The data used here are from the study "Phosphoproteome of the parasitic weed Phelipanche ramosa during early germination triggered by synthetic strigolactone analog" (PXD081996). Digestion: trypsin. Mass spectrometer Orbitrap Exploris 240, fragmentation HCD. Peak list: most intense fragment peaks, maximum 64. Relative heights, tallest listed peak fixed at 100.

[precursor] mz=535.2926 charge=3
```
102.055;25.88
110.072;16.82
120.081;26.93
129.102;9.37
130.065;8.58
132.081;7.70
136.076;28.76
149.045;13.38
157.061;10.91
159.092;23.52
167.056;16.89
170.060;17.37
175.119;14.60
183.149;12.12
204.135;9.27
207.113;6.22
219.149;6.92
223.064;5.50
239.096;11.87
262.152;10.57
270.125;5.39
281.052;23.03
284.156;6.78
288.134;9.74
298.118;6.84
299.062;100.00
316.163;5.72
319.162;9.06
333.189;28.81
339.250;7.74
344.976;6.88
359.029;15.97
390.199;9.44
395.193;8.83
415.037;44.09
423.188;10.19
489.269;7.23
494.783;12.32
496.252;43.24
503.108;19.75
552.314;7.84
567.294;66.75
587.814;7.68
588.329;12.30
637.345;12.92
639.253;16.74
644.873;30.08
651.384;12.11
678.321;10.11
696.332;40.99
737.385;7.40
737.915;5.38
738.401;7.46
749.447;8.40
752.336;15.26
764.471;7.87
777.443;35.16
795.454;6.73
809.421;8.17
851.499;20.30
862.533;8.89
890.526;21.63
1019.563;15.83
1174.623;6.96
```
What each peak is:
175.119 y_1
262.152 y_2
333.189 y_3
496.252 y_4
567.294 y_5
696.332 y_6
809.421 y_7
1019.563 y_9
588.329 y_10^2
644.873 y_11^2
737.915 y_12^2
795.454 b_6
316.163 y_3-NH3
678.321 y_6-H2O
298.118 b_2-H2O
284.156 b_4-H2O^2
777.443 b_6-H2O
890.526 b_7-H2O
102.055 a_1
288.134 a_2
136.076 imm(Y)
159.092 imm(W)
Peptide: EWLRPLLEAYASR (high, 99%)
Molecular formula: C74H114N20O20; Monoisotopic mass: 1602.8518 Da; Precursor error: +2.6 ppm; Bonds covered: 11 of 12; Observed mass: 1602.856 Da; Order not shown by the fragments: P5-L6